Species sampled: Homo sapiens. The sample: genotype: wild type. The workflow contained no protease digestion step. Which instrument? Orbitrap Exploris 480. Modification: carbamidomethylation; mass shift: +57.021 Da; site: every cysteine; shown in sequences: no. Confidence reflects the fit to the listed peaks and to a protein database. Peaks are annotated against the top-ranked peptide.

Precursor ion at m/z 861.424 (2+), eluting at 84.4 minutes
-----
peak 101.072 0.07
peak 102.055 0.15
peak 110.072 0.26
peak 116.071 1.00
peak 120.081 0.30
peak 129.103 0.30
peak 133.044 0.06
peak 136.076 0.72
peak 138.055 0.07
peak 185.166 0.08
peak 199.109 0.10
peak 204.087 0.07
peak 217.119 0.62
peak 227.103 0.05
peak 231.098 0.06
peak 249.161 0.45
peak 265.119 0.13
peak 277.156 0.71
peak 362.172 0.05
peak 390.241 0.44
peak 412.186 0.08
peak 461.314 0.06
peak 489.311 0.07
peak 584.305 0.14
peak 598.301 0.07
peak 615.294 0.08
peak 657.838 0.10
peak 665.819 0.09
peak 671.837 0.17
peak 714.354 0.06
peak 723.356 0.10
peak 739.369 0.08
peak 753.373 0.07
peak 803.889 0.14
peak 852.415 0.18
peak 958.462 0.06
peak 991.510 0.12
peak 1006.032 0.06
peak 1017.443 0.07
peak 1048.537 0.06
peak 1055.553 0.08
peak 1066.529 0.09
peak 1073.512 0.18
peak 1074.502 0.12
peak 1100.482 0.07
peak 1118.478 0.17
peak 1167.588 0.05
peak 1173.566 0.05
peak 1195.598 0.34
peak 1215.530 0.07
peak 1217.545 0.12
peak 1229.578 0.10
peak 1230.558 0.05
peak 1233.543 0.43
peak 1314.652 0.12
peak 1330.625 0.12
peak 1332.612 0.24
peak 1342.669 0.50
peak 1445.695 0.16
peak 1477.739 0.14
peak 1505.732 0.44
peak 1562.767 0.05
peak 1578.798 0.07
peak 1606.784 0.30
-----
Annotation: {"116.07": "y1", "217.12": "y2", "1073.51": "y9", "1233.54": "y10", "1332.61": "y11", "1445.70": "y12", "723.36": "y12²⁺", "277.16": "b2", "390.24": "b3", "489.31": "b4", "991.51": "b8", "1048.54": "b9", "1195.60": "b10", "598.30": "b10²⁺", "1342.67": "b11", "671.84": "b11²⁺", "1505.73": "b12", "753.37": "b12²⁺", "1606.78": "b13", "803.89": "b13²⁺", "199.11": "y2-H2O", "362.17": "y3-H2O", "1215.53": "y10-H2O", "249.16": "a2", "461.31": "a4", "1477.74": "a12", "852.42": "prec-H2O²⁺", "265.12": "internal-YT", "412.19": "internal-FYT", "102.06": "imm(E)", "120.08": "imm(F)", "133.04": "imm(C(cam))", "136.08": "imm(Y)"}
Leading candidate: LYLVCGERGFFYTP (99%)
Molecular formula: C82H116N18O21S; Explained intensity: 75%; Order not shown by the fragments: L1-Y2, G6-R8